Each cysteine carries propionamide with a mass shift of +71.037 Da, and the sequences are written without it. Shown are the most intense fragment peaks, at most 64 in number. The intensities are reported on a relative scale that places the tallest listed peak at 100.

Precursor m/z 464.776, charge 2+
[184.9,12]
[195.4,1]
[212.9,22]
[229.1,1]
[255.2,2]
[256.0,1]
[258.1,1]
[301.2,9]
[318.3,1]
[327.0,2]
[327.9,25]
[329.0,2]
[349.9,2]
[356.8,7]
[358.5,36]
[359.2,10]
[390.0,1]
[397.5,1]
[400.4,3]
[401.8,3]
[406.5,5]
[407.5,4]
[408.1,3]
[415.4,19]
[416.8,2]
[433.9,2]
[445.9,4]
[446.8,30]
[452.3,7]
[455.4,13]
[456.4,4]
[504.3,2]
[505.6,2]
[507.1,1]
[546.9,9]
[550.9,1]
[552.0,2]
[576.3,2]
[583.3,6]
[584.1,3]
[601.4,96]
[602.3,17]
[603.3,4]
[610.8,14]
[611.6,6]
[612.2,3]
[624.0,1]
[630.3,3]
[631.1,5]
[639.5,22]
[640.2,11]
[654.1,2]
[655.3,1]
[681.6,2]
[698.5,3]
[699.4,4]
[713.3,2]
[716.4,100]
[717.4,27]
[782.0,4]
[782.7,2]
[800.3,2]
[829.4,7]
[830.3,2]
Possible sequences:
1. VLDPTQKK	0.99
Calculated mass: 927.5389 Da; Backbone bonds with an ion: 4 of 7; Measured neutral mass: 927.537 Da
Peaks accounted for: 716.4: y6; 601.4: y5; 358.5: y6²⁺; 717.4: y6+i; 327.9: b3; 212.9: b2; 415.4: y7²⁺; 602.3: y5+i; 184.9: a2; 301.2: y5²⁺; 829.4: y7; 583.3: y5-H2O; 504.3: y4; 830.3: y7+i

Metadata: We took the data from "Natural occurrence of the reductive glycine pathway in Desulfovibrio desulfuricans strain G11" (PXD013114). Taxonomy: Desulfovibrio falkowii. Tests whether Desulfovibrio desulfuricans strain G11 fixes CO2 through the reductive glycine pathway. Label-free proteomes of cells grown autotrophically (H2/CO2/sulphate) were compared with cells grown heterotrophically with added acetate (acetate/H2/CO2/sulphate), in biological replicates; only two heterotrophic runs are in this set. Cell pellets sonicated; 10 µg protein on C18 Empore stage-tip, DTT reduction, alkylation, on-tip trypsin digestion; nanoLC (Magic C18AQ) with LTQ-Orbitrap XL, label-free. Conditions of this sample: strain: G11 (DSM 7057); material: cells; medium: heterotrophic (acetate/H2/CO2/sulphate); time: late exponential phase. Digestion protease: trypsin. The experiment used CID for fragmentation. MS2 resolution: low (0.5 m/z tolerance).